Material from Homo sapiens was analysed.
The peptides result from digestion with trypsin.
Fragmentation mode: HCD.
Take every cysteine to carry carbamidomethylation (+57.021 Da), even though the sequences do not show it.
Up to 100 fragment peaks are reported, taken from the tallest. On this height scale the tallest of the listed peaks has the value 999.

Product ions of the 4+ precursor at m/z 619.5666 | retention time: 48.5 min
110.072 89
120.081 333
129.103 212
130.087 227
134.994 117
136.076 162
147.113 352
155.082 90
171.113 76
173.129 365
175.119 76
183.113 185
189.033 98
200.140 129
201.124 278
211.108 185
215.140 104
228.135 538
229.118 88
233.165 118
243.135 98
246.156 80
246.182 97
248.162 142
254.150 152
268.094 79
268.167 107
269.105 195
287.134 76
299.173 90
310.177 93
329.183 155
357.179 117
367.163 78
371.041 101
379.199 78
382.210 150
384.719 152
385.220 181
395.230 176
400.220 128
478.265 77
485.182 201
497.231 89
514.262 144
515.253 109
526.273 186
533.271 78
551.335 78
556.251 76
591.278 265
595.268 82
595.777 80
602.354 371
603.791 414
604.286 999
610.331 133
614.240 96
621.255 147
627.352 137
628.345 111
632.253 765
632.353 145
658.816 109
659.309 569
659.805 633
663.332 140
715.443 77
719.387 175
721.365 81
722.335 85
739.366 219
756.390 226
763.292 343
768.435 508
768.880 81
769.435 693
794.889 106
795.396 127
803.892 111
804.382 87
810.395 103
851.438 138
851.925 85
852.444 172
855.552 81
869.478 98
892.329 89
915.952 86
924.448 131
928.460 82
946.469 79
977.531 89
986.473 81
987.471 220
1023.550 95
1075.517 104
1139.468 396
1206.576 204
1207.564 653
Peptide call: LNATNIELATVQPGQ(+0.98)NFHMFTK
Assignment confidence: 75%
Next best: LNATNIELATVQ(+0.98)PGQNFHMFTK, probability 15%; LNATNIELATVQPGQN(+0.98)FHMFTK, probability 10%
The peaks do not settle the modification site.
Protein: Proteasome subunit alpha type-5 (PSMA5, P28066)
Observed mass: 2474.237 Da
Identified fragments under the best match: y1 at 147.11; y2 at 248.16; y3 at 395.23; y4 at 526.27; y5 at 663.33; y6 at 810.40; y7 at 924.45; y10 at 1207.56; y10^2 at 604.29; y14^2 at 803.89; b2 at 228.14; b3 at 299.17; b4 at 400.22; b5 at 514.26; b6 at 627.35; b7 at 756.39; b8 at 869.48; y1-H2O at 129.10; y1-NH3 at 130.09; y10-NH3^2 at 595.78; y11-H2O^2 at 659.31; y11-NH3^2 at 659.81; y14-H2O^2 at 794.89; y15-H2O^2 at 851.44; y15-NH3^2 at 851.93; y16-H2O^2 at 915.95; b2-NH3 at 211.11; b4-H2O at 382.21; b6-NH3 at 610.33; b7-NH3 at 739.37; b8-NH3 at 852.44; b10-H2O at 1023.55; a2 at 200.14; int PG at 155.08; int TV-CO at 173.13; int TV-H2O at 183.11; int TV at 201.12; int IE-CO at 215.14; int IE at 243.14; int NAT at 287.13; int TNI at 329.18; int NIE at 357.18; imm(H) at 110.07; imm(F) at 120.08; y14-H2O^2+i at 795.40